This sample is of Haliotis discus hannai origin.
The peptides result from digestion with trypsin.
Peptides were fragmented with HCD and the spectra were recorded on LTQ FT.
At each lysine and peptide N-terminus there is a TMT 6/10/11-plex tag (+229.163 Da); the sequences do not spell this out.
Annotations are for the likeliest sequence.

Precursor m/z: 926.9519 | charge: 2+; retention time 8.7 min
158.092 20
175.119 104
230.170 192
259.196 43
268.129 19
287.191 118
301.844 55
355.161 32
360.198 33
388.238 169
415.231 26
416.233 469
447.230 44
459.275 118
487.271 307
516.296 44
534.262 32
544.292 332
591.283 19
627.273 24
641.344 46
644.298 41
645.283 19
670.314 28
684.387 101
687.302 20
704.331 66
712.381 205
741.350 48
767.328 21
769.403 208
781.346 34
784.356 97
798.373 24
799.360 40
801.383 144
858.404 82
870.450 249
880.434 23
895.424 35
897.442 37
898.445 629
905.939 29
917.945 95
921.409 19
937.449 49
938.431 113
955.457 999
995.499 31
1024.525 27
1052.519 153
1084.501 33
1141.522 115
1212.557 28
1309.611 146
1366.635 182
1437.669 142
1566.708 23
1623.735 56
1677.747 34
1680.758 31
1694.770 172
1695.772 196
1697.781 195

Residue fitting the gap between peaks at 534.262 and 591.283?
The observed gap, 57.021, agrees with the residue mass of glycine (G), 57.021.

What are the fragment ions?
175.119 (y1 +R) | 360.198 (y3 +GQ) | 447.230 (y4 +S) | 534.262 (y5 +S) | 591.283 (y6 +G) | 704.331 (y7 +P[+15.9949]) | 801.383 (y8 +P) | 858.404 (y9 +G) | 955.457 (y10 +P) | 1084.501 (y11 +E) | 1141.522 (y12 +G) | 1212.557 (y13 +A) | 1309.611 (y14 +P) | 1366.635 (y15 +G) | 1437.669 (y16 +A) | 1566.708 (y17 +E) | 287.191 (b1 +G) | 416.233 (b2 +E) | 487.271 (b3 +A) | 544.292 (b4 +G) | 641.344 (b5 +P) | 712.381 (b6 +A) | 769.403 (b7 +G) | 898.445 (b8 +E) | 995.499 (b9 +P) | 1052.519 (b10 +G) | 158.092 (y1-NH3) | 687.302 (y7-NH3) | 784.356 (y8-NH3) | 937.449 (y10-H2O) | 938.431 (y10-NH3) | 880.434 (b8-H2O) | 259.196 (a1) | 388.238 (a2) | 459.275 (a3) | 516.296 (a4) | 684.387 (a6) | 870.450 (a8) | 1024.525 (a10) | 917.945 (precursor-H2O++) | 268.129 (int GPP[+15.9949]) | 355.161 (int EAGP) | 230.170 (cleaved tag)

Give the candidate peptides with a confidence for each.
GEAGPAGEPGPP[+15.9949]GSSGQR - good, 90%